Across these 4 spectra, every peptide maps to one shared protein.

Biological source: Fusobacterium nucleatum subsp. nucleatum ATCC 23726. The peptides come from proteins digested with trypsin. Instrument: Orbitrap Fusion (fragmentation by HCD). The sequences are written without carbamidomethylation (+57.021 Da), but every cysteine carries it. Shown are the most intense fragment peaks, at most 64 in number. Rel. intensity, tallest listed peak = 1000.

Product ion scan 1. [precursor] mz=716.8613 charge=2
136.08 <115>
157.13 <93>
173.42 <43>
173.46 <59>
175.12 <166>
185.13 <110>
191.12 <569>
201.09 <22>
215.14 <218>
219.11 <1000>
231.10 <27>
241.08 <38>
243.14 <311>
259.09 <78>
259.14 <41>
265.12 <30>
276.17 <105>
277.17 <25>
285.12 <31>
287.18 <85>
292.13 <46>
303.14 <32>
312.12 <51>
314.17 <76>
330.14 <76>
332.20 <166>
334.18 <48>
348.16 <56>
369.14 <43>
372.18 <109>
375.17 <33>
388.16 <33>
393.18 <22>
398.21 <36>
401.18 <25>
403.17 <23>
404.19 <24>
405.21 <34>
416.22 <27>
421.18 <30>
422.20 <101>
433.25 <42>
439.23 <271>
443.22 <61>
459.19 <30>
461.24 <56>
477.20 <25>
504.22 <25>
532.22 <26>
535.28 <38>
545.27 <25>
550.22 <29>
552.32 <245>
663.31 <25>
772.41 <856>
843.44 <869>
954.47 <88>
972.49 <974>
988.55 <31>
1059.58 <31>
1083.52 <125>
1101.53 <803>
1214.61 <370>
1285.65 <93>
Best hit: FALEEAGYIYTR (confidence 99%)
Peak labels: [(219.11, "b2"), (972.49, "y8"), (843.44, "y7"), (772.41, "y6"), (1101.53, "y9"), (191.12, "a2"), (1214.61, "y10"), (243.14, "internal LE"), (439.23, "y3"), (552.32, "y4"), (215.14, "internal LE-CO"), (175.12, "y1"), (332.20, "b3"), (1083.52, "y9-H2O"), (136.08, "immonium Y"), (185.13, "internal AL"), (372.18, "internal LEE"), (276.17, "y2"), (422.20, "y3-NH3"), (157.13, "internal AL-CO"), (1285.65, "y11"), (954.47, "y8-H2O"), (259.09, "internal EE"), (314.17, "internal ALE"), (443.22, "internal ALEE"), (461.24, "b4"), (334.18, "internal GYI"), (292.13, "internal AGY"), (433.25, "a4"), (259.14, "y2-NH3"), (241.08, "internal EE-H2O"), (421.18, "internal EAGY"), (265.12, "internal YT"), (201.09, "internal EA")]

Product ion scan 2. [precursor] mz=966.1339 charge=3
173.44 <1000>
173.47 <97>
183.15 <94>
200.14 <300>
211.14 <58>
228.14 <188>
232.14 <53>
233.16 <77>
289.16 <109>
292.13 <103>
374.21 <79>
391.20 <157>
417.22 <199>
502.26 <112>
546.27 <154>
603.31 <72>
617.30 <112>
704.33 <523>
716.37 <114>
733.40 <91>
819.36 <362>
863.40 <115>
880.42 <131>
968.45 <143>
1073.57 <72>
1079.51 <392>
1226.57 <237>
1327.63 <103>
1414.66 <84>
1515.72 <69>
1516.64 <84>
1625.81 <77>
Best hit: NLYGTLAM[+15.9949]PIYQTSTFIFDSAEQGGR (confidence 99%)
Peak labels: [(704.33, "y7"), (1079.51, "y10"), (819.36, "y8"), (200.14, "a2"), (1226.57, "y11"), (417.22, "y4"), (228.14, "b2"), (391.20, "b3"), (546.27, "y5"), (880.42, "b8"), (863.40, "b8-NH3"), (716.37, "b7-NH3"), (617.30, "y6"), (502.26, "internal PIYQ"), (289.16, "y3"), (1327.63, "y12"), (183.15, "internal PI-CO"), (733.40, "b7"), (1414.66, "y13"), (374.21, "internal PIY"), (603.31, "internal PIYQT"), (1515.72, "y14"), (211.14, "internal PI"), (232.14, "y2")]

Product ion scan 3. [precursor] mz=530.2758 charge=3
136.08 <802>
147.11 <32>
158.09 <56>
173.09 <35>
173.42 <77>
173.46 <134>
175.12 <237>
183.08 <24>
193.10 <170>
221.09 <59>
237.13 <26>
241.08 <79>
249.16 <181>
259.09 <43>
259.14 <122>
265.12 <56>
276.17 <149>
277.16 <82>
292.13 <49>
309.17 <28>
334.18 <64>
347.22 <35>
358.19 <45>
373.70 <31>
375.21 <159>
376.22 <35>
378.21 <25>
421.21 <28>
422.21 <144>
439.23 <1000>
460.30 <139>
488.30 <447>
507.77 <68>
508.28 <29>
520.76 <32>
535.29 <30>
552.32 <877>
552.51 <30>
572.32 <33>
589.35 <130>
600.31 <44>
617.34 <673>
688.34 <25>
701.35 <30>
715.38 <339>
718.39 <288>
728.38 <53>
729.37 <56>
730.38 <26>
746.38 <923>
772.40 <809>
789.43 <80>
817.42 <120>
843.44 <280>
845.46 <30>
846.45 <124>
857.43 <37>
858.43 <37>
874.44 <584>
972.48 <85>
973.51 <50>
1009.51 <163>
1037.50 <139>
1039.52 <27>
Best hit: RFALEEAGYIYTR (confidence 99%)
Peak labels: [(439.23, "y3"), (746.38, "b6"), (552.32, "y4"), (772.40, "y6"), (136.08, "immonium Y"), (617.34, "b5"), (874.44, "b8"), (488.30, "b4"), (715.38, "y5"), (718.39, "a6"), (843.44, "y7"), (175.12, "y1"), (193.10, "internal GY-CO"), (1009.51, "a9"), (375.21, "b3"), (276.17, "y2"), (422.21, "y3-NH3"), (460.30, "a4"), (1037.50, "b9"), (589.35, "a5"), (846.45, "a8"), (259.14, "y2-NH3"), (817.42, "b7"), (972.48, "y8"), (789.43, "a7"), (241.08, "internal EE-H2O"), (334.18, "internal GYI"), (221.09, "internal GY"), (158.09, "y1-NH3"), (265.12, "internal YT"), (728.38, "b6-H2O"), (292.13, "internal AGY"), (358.19, "y5^2"), (600.31, "b5-NH3"), (259.09, "internal EE"), (347.22, "a3"), (373.70, "b6^2"), (535.29, "y4-NH3"), (309.17, "b5^2"), (378.21, "internal IYT")]

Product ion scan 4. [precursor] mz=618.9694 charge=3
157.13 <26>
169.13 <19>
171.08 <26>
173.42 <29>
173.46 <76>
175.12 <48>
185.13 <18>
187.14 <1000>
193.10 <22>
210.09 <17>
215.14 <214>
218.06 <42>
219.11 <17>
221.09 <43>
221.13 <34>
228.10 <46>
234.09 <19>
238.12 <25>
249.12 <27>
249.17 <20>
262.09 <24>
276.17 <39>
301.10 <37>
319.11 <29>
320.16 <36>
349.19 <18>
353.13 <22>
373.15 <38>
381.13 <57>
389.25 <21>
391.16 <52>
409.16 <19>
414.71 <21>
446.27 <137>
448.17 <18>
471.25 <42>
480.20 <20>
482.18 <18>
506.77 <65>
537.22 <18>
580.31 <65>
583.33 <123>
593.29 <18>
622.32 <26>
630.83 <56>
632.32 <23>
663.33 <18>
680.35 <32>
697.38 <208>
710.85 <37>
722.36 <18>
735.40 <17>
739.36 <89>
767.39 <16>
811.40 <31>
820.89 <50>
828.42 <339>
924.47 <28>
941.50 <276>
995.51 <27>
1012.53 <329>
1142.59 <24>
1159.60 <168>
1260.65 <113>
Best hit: TLYGCTFALMNHGLTR (confidence 99%)
Peak labels: [(187.14, "a2"), (828.42, "y7"), (1012.53, "y9"), (941.50, "y8"), (215.14, "b2"), (697.38, "y6"), (1159.60, "y10"), (446.27, "y4"), (583.33, "y5"), (1260.65, "y11"), (739.36, "y13^2"), (506.77, "y9^2"), (580.31, "y10^2"), (381.13, "internal YGC"), (630.83, "y11^2"), (820.89, "y14^2"), (175.12, "y1"), (221.09, "internal YG"), (471.25, "y8^2"), (218.06, "internal GC"), (276.17, "y2"), (301.10, "internal GCT-H2O"), (710.85, "y12^2"), (320.16, "internal TFA"), (221.13, "internal TF-CO"), (680.35, "y6-NH3"), (811.40, "y7-NH3"), (319.11, "internal GCT"), (924.47, "y8-NH3"), (249.12, "internal TF"), (995.51, "y9-NH3"), (157.13, "internal AL-CO"), (622.32, "y11-NH3^2"), (1142.59, "y10-NH3"), (262.09, "internal CT"), (193.10, "internal YG-CO"), (414.71, "y7^2"), (389.25, "y3"), (409.16, "internal CTF"), (234.09, "internal CT-CO"), (185.13, "internal AL"), (349.19, "y6^2"), (219.11, "internal FA")]

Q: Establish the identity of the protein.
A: L-methionine gamma-lyase (FN1419, Q8RDT4).

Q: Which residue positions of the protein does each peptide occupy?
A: NLYGTLAMPIYQTSTFIFDSAEQGGR (20-45), RFALEEAGYIYTR (46-58), FALEEAGYIYTR (47-58), TLYGCTFALMNHGLTR (109-124).

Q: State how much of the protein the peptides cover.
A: 55 of 395 residues, which is 14%.